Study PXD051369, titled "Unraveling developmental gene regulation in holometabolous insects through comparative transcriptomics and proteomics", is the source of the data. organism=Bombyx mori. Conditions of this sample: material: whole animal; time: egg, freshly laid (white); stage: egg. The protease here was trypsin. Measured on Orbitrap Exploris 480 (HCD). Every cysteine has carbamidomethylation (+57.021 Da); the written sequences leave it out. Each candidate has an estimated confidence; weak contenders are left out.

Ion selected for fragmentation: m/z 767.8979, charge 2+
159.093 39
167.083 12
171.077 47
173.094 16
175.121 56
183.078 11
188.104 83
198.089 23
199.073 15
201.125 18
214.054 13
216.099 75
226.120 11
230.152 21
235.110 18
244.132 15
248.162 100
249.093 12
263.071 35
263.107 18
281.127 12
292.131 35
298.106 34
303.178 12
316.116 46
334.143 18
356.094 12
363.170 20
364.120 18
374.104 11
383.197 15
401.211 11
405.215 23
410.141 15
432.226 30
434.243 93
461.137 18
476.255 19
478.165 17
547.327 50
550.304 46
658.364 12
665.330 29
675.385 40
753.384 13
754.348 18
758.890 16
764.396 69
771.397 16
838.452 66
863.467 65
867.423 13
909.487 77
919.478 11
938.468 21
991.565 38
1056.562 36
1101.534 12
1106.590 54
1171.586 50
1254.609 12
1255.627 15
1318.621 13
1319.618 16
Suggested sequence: EADIDKVVDFIDR - 0.99
Molecular formula: C67H107N17O24
Theoretical neutral mass: 1533.7675 Da
Error: +9.0 ppm
Cleavages seen: 8 of 12
Precursor neutral mass: 1533.781 Da
Ions assigned: y_1 175.121; y_4 550.304; y_5 665.330; y_6 764.396; y_7 863.467; y_8 991.565; y_9 1106.590; b_3 316.116; b_7 771.397; b_2-H2O 183.078; b_3-H2O 298.106; b_7-H2O 753.384; a_2 173.094; prec-H2O++ 758.890
Probably mixed in: NTM[Oxidation]DFAYQLWTK, charge 2, m/z 767.36; its peaks: b_2 216.099; y_2 248.162; y_3 434.243; b_4 478.165; y_4 547.327; y_5 675.385; y_6 838.452; y_7 909.487; y_8 1056.562; y_9 1171.586; y_10 1318.621